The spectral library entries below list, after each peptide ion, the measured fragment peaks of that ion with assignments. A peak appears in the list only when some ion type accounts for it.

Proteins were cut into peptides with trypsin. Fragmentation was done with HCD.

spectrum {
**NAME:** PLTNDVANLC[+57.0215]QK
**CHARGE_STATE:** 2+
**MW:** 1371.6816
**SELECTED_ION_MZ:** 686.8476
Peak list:
147.112 ... 18 = y1; 183.149 ... 100 = a2; 211.144 ... 45 = b2; 215.139 ... 6 = internal-LT
216.097 ... 5 = internal-TN; 257.160 ... 9 = y2-H2O; 258.145 ... 16 = y2-NH3; 275.171 ... 9 = y2
289.097 ... 4 = internal-C[+57.0215]Q; 294.182 ... 5 = b3-H2O; 312.190 ... 16 = b3; 329.146 ... 4 = internal-NDV
331.124 ... 33 = internal-TND; 418.173 ... 5 = y3-NH3; 435.201 ... 41 = y3; 444.209 ... 4 = internal-LTND
524.236 ... 5 = b5-NH3; 541.261 ... 21 = b5; 548.287 ... 17 = y4; 623.308 ... 9 = b6-NH3
645.301 ... 4 = y5-NH3; 662.327 ... 24 = y5; 733.365 ... 59 = y6; 832.439 ... 27 = y7
947.465 ... 18 = y8; 1061.510 ... 25 = y9; 1145.521 ... 9 = y10-NH3; 1162.551 ... 66 = y10
1275.628 ... 14 = y11; 1276.641 ... 14 = y11 isotope
}
Certainty: very high

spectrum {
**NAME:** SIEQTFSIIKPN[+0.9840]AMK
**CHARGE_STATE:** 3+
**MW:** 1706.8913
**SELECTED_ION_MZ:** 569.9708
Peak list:
147.112 ... 9 = y1; 173.129 ... 100 = a2; 199.180 ... 2 = internal-II-CO; 201.123 ... 20 = b2
213.087 ... 3 = internal-PN[+0.9840]; 221.128 ... 7 = internal-TF-CO; 227.176 ... 2 = internal-II; 240.098 ... 16 = internal-EQ-H2O
249.124 ... 3 = internal-TF; 258.109 ... 8 = internal-EQ; 278.155 ... 3 = y2; 349.191 ... 9 = y3
412.221 ... 2 = internal-KPN[+0.9840]A; 464.219 ... 5 = y4; 501.790 ... 3 = y9++; 561.271 ... 41 = y5
575.325 ... 5 = y10++; 625.846 ... 6 = y11++; 680.861 ... 2 = y12-H2O++; 689.360 ... 11 = y6
689.875 ... 2 = y12++; 745.391 ... 7 = y13-H2O++; 754.388 ... 2 = y13++; 802.447 ... 12 = y7
915.536 ... 6 = y8; 1002.572 ... 15 = y9; 1149.640 ... 4 = y10; 1250.678 ... 7 = y11
}
Certainty: very high